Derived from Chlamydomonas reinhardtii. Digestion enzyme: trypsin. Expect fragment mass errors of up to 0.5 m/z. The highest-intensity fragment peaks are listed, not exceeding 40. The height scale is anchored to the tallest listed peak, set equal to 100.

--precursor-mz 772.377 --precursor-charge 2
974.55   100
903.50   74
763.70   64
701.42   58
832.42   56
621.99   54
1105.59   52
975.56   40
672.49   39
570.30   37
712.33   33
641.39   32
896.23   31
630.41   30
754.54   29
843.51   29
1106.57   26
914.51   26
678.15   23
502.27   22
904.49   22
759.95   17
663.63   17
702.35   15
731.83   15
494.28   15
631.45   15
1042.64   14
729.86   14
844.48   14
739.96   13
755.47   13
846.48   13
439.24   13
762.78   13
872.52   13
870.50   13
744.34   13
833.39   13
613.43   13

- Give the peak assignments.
  m/z 502.27: y4
m/z 630.41: y5 +Q
m/z 701.42: y6 +A
m/z 832.42: y7 +M
m/z 903.50: y8 +A
m/z 974.55: y9 +A
m/z 1105.59: y10 +M
m/z 621.99: y11++ +H
m/z 672.49: y12++ +T
m/z 439.24: b4
m/z 570.30: b5 +M
m/z 641.39: b6 +A
m/z 712.33: b7 +A
m/z 843.51: b8 +M
m/z 914.51: b9 +A
m/z 1042.64: b10 +Q
m/z 613.43: a6 or y5-NH3
m/z 763.70: p-H2O++
m/z 631.45: y5 M+1
m/z 702.35: y6 M+1
m/z 833.39: y7 M+1
m/z 844.48: b8 M+1
m/z 904.49: y8 M+1
m/z 975.56: y9 M+1
m/z 1106.57: y10 M+1

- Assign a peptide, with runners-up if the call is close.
  * LSTHMAAMAQAQQR [99%]